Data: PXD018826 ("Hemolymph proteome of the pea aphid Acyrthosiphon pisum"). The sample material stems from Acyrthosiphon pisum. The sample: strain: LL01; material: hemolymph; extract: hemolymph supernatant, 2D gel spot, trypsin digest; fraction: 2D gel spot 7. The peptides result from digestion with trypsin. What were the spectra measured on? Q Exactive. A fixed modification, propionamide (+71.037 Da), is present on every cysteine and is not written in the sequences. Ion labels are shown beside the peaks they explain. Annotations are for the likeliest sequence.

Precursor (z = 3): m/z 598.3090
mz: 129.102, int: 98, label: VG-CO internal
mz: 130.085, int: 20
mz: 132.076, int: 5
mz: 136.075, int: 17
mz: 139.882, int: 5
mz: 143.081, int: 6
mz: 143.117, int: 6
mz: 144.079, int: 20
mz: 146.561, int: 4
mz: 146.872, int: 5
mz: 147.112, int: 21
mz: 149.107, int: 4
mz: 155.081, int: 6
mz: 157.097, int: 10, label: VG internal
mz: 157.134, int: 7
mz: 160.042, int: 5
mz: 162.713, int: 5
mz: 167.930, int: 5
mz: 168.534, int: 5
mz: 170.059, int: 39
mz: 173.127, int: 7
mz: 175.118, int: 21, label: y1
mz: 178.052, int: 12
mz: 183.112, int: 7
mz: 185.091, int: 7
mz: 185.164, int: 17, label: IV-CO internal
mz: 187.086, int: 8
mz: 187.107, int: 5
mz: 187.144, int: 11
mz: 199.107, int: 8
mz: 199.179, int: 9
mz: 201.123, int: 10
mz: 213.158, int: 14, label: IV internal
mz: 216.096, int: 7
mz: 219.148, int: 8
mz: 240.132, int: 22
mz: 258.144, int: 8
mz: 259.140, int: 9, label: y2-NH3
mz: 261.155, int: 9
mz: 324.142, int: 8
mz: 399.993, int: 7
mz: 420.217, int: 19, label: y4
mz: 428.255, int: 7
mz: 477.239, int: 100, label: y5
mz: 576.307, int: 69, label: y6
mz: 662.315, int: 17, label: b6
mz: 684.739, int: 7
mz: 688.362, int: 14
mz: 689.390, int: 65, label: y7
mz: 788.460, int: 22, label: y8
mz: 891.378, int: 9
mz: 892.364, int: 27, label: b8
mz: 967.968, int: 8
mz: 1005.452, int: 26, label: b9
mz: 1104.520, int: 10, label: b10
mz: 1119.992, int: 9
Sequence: M(ox)DKSAIN(deam)DIVLVGGSTR (0.95)
Chemical formula: C74H129N21O28S; Calculated monoisotopic mass: 1791.9037 Da; Error: +0.8 ppm; Share of listed intensity explained: 57%; Bond coverage: 8 of 16; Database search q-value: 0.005; Protein match: Heat shock 70 kDa protein cognate 4 (A0A8R2A6W2); Organism: Acyrthosiphon pisum